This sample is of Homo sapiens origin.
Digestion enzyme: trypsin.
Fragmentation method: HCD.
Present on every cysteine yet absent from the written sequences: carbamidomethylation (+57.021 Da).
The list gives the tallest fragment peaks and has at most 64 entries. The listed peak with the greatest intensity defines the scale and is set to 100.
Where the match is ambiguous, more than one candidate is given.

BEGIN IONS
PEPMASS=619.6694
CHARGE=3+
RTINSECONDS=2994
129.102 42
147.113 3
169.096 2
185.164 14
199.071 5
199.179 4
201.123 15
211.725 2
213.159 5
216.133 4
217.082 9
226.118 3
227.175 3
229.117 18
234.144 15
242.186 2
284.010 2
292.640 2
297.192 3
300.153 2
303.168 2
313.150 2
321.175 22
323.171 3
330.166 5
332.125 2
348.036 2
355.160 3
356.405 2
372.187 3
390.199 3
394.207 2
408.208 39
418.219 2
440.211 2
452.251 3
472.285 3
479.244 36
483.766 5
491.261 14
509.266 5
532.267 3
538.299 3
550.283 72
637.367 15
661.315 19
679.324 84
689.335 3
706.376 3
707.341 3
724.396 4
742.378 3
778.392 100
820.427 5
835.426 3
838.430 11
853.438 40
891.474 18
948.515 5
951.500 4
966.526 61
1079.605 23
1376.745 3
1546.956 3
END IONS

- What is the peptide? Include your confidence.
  {"KPAGPSVSELIVQ[+0.9840]AASSSK": "99%"}

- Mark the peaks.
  {"778.392": "y8+", "679.324": "y7+", "550.283": "y6+", "966.526": "b10+", "129.102": "y1-H2O+", "853.438": "b9+", "408.208": "y4+", "479.244": "y5+", "1079.605": "b11+", "321.175": "y3+", "661.315": "y7-H2O+", "229.117": "int(VQ[+0.9840])", "891.474": "y9+", "637.367": "b7+", "234.144": "y2+", "201.123": "int(VQ[+0.9840]-CO)", "185.164": "int(IV-CO)", "217.082": "int(SE)", "509.266": "int(PAGPSV)", "483.766": "b10++", "948.515": "b10-H2O+", "330.166": "int(SEL)", "199.071": "int(SE-H2O)", "213.159": "int(IV)", "199.179": "int(LI-CO)", "216.133": "y2-H2O+", "724.396": "b8+", "323.171": "int(PAGP)", "538.299": "b6+", "390.199": "y4-H2O+", "297.192": "b3+", "532.267": "y6-H2O+", "227.175": "int(LI)", "147.113": "y1+", "226.118": "int(PAG)", "835.426": "b9-H2O+", "303.168": "y3-H2O+", "300.153": "int(VQ[+0.9840]A)", "418.219": "b9-H2O++", "313.150": "int(AGPS)", "169.096": "b4-NH3++"}

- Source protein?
  Histone H1.1 (H1-1, Q02539), residues 37 to 55.

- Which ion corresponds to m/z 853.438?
  It is b9+ at m/z 853.438: the first 9 residues (KPAGPSVSE), charge 1+.

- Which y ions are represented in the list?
  y1, y2, y3, y4, y5, y6, y7, y8 and y9.

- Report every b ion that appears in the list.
  b3, b6, b7, b8, b9, b10 and b11.